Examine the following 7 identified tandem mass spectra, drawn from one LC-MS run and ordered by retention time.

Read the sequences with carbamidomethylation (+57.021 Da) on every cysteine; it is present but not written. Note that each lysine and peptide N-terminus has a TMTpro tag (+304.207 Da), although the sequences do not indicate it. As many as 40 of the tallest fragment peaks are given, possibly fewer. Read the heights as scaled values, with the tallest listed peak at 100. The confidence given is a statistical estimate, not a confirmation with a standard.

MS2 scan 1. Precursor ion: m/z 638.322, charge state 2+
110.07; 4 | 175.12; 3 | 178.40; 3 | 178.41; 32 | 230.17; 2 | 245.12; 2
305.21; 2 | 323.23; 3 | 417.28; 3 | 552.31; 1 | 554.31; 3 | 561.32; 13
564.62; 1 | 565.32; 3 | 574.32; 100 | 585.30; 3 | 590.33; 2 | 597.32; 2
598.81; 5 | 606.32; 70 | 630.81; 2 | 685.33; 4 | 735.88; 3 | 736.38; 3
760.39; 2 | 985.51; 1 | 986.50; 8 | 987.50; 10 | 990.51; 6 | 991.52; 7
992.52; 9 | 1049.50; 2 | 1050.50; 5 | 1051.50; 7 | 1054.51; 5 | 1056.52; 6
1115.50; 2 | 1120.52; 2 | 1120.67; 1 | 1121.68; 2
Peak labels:
175.12	y1 +R
590.33	y5
245.12	y2-NH3
760.39	y7-CH4SO
606.32	precursor-CH4SO²⁺
305.21	whole tag
Interpretation: M[Oxidation]M[Oxidation]SLSQSR
Est. probability: 90%
Formula: C44[13C]7H91N13[15N]2O18S2
Calculated monoisotopic mass: 1274.6283 Da
Explained intensity: 23%
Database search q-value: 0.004
Species: Homo sapiens

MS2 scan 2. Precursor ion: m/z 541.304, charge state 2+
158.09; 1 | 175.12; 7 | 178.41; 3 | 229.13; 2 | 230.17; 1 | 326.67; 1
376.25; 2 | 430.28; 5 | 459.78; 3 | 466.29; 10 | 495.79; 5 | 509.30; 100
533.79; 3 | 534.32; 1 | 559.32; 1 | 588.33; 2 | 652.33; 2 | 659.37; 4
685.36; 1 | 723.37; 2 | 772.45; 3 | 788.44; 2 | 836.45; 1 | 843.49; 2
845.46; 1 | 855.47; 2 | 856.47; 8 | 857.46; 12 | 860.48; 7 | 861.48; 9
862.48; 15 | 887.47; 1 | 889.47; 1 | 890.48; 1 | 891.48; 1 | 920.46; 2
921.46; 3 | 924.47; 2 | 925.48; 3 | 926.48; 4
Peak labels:
175.12	y1 +R
430.28	y4 +ALA
559.32	y5 +E
376.25	b1 +A
652.33	b3 +M[Oxidation]E
723.37	b4 +A
836.45	b5 +L
158.09	y1-NH3
229.13	y2-NH3
588.33	b3-CH4SO
659.37	b4-CH4SO
772.45	b5-CH4SO
843.49	b6-CH4SO
889.47	b6-H2O
509.30	precursor-CH4SO²⁺
890.48	b6-H2O isotope
891.48	b6-H2O 2nd isotope
Interpretation: AM[Oxidation]EALAR
Est. probability: 90%
Formula: C39[13C]7H81N11[15N]2O14S
Calculated monoisotopic mass: 1080.5922 Da
Explained intensity: 58%
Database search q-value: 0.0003
Species: Homo sapiens

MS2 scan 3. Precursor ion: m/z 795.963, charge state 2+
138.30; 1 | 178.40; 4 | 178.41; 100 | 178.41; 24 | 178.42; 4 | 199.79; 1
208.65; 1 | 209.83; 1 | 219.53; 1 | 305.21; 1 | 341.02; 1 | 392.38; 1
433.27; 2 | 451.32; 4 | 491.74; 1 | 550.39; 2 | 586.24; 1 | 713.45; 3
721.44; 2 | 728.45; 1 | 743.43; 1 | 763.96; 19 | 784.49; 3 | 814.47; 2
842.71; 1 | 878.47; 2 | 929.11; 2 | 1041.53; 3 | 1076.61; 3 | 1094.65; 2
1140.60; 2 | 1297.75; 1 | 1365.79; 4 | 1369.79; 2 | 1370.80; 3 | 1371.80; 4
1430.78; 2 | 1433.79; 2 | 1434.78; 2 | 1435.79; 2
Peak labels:
451.32	y1 +K
550.39	y2 +V
713.45	y3 +Y
784.49	y4 +A
433.27	b1 +Q
878.47	b5
1041.53	b6 +Y
1140.60	b7 +V
1094.65	y7-CH4SO
743.43	b4-CH4SO
814.47	b5-CH4SO
1076.61	b7-CH4SO
763.96	precursor-CH4SO²⁺
305.21	whole tag
Interpretation: QM[Oxidation]NLAYVK
Est. probability: 90%
Formula: C59[13C]14H121N13[15N]4O19S
Calculated monoisotopic mass: 1589.9096 Da
Explained intensity: 22%
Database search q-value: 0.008
Species: Homo sapiens

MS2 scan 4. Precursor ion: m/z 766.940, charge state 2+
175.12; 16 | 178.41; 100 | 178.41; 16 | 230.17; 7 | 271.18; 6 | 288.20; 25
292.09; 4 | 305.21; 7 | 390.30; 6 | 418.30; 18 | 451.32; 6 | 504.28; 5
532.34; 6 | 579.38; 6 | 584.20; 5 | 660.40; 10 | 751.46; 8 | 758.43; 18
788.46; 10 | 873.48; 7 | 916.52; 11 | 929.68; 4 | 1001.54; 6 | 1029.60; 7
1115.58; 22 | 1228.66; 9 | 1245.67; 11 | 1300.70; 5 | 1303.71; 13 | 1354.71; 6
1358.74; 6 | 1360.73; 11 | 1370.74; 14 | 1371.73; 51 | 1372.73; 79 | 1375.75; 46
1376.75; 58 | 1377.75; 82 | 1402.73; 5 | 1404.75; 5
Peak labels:
175.12	y1 +R
288.20	y2 +L
504.28	y4 +SE
873.48	y7 +QQL
1001.54	y8 +Q
1115.58	y9 +N
418.30	b1 +L
532.34	b2 +N
660.40	b3 +Q
788.46	b4 +Q
916.52	b5 +Q
1029.60	b6 +L
1245.67	b8 +SE
271.18	y2-NH3
1228.66	b8-NH3
390.30	a1
758.43	precursor-NH3²⁺
305.21	whole tag
Interpretation: LNQQQLSELR
Est. probability: 99%
Formula: C59[13C]7H114N18[15N]2O21
Calculated monoisotopic mass: 1531.8643 Da
Explained intensity: 27%
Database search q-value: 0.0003
Species: Homo sapiens

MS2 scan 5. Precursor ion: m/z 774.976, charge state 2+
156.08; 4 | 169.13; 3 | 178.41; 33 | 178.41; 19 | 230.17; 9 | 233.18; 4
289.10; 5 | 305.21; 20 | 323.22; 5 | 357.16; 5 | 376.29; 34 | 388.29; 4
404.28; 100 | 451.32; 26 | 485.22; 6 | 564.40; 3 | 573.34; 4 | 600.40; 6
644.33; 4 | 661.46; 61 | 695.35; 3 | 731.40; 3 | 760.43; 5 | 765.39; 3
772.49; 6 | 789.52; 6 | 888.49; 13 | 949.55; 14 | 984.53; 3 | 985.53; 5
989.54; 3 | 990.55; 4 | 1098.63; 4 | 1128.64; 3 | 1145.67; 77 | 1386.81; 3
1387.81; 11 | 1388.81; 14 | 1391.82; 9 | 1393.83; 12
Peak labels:
451.32	y1 +K
564.40	y2 +L
661.46	y3 +P
789.52	y4 +Q
949.55	y5 +C
1145.67	y7 +PV
573.34	y7²⁺
404.28	b1 +V
600.40	b3 +PV
760.43	b4 +C
888.49	b5 +Q
1098.63	b7 +PL
772.49	y4-NH3
1128.64	y7-NH3
376.29	a1
289.10	internal CQ
357.16	internal PVC
485.22	internal PVCQ
695.35	internal PVCQPL
305.21	whole tag
Interpretation: VPVCQPLK
Est. probability: 99%
Formula: C58[13C]14H123N13[15N]4O17S
Calculated monoisotopic mass: 1547.9355 Da
Explained intensity: 72%
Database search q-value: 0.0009
Species: Homo sapiens

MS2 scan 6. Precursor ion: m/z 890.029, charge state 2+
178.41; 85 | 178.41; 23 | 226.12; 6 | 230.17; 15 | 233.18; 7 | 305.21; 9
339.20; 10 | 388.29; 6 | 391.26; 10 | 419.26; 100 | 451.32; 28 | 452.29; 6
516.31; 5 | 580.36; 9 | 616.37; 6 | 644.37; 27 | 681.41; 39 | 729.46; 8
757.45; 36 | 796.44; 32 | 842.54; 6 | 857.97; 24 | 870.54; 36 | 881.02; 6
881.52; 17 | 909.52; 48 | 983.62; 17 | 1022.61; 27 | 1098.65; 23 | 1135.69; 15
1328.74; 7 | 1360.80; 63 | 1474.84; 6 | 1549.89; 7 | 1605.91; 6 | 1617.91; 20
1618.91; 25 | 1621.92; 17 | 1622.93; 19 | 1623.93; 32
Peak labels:
451.32	y1 +K
580.36	y2 +E
681.41	y3 +T
796.44	y4 +D
909.52	y5 +I
1022.61	y6 +I
1135.69	y7 +L
1360.80	y9 +PQ
419.26	b1 +N
516.31	b2 +P
644.37	b3 +Q
757.45	b4 +L
870.54	b5 +I
983.62	b6 +I
1098.65	b7 +D
1328.74	b9 +TE
391.26	a1
616.37	a3
729.46	a4
842.54	a5
881.02	precursor-H2O²⁺
881.52	precursor-NH3²⁺
226.12	internal PQ
339.20	internal PQL
452.29	internal PQLI
305.21	whole tag
Interpretation: NPQLIIDTEK
Est. probability: 99%
Formula: C67[13C]14H137N15[15N]4O24
Calculated monoisotopic mass: 1778.0435 Da
Explained intensity: 67%
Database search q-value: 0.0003
Species: Homo sapiens

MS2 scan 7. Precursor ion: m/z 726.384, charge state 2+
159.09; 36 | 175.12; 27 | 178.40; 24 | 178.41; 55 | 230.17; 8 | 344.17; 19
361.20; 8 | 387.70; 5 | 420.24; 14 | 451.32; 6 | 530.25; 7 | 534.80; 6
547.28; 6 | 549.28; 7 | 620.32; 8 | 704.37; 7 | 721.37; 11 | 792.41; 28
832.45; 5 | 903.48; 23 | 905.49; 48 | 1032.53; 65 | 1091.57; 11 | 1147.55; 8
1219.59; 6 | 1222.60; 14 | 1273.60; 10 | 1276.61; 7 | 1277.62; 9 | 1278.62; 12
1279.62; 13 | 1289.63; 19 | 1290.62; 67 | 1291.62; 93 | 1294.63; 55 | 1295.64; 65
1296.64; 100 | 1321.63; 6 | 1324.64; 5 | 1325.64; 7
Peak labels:
175.12	y1 +R
361.20	y2 +W
547.28	y3 +W
832.45	y6 +TAL
903.48	y7 +A
1032.53	y8 +E
420.24	b1 +D
549.28	b2 +E
620.32	b3 +A
721.37	b4 +T
792.41	b5 +A
905.49	b6 +L
1091.57	b7 +W
344.17	y2-NH3
530.25	y3-NH3
159.09	imm. W
Interpretation: DEATALWWR
Est. probability: 99%
Formula: C61[13C]7H99N15[15N]2O18
Calculated monoisotopic mass: 1450.7530 Da
Explained intensity: 35%
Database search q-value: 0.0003
Species: Homo sapiens

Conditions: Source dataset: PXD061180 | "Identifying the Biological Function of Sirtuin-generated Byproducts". Sample organism: Homo sapiens. Sample details: strain: HCT116; material: cell lysate; extract: soluble fraction after 48-58 °C heat gradient; multiplexed treatments: water control, O-acetyl-ADP-ribose, ADP-ribose, nicotinamide, NAD, AMP (1 mM each). Protease for the digest: trypsin. Instrument = Orbitrap Fusion Lumos; fragmentation = HCD.